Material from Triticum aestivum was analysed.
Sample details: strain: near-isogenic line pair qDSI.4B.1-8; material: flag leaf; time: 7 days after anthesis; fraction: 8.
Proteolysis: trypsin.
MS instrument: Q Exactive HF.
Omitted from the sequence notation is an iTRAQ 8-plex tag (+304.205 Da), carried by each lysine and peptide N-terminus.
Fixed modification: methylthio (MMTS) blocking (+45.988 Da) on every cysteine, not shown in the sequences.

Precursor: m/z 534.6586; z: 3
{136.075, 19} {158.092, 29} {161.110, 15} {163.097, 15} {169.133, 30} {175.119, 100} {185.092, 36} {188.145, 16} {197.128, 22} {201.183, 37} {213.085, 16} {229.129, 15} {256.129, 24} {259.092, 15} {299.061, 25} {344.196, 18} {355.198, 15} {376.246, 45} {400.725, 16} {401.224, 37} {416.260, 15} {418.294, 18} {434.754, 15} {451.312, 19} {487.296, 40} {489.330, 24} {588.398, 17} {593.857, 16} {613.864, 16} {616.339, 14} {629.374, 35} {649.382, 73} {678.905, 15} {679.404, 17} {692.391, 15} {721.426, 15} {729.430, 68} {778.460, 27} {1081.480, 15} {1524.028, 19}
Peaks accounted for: y1 at 175.119, y7 at 729.430, b1 at 376.246, y5 at 487.296, b9++ at 629.374, y1-NH3 at 158.092, b2 at 489.330, b10++ isotope at 679.404, b3 at 588.398, y11++ at 613.864, b8++ at 593.857, y4 at 416.260, y2-NH3 at 229.129, b10++ at 678.905, y8-NH3++ at 434.754, y6 at 616.339
Candidate peptides:
1. ALVERLEAAVAR (0.99)
Mods: only the fixed ones; Calculated mass: 1600.9567 Da; Matched intensity: 46%; Backbone bonds with an ion: 10 of 11; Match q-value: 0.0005